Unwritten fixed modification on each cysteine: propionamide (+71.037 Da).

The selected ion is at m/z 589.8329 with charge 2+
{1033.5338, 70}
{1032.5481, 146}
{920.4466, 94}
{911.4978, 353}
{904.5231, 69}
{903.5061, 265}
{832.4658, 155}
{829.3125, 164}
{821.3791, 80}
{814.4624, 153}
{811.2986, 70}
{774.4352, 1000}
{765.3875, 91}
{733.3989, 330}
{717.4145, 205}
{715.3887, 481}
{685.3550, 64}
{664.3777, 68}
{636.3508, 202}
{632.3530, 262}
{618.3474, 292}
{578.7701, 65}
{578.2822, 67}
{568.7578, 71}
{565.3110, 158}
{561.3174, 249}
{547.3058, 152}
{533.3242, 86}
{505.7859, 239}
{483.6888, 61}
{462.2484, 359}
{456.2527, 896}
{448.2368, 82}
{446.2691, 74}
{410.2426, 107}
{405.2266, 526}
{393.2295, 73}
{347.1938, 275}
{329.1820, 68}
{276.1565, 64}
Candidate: KAEFVRTAEK [0.60]; else KAEFRVTAEK [0.35]
Two adjacent residues could be the other way round.
Peak annotations for the first candidate:
276.1565,y2
329.1820,b3
347.1938,y3
448.2368,y4
814.4624,b7-H2O
832.4658,b7
903.5061,b8
1032.5481,b9
1033.5338,y9-NH3

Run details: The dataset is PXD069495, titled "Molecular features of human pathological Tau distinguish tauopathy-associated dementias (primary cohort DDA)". Organism(s): Homo sapiens. Experimental condition: material: cerebral cortex; clinical group: chronic traumatic encephalopathy; extract: sarkosyl-insoluble fraction. Protease for the digest: trypsin. Data were collected on timsTOF Pro.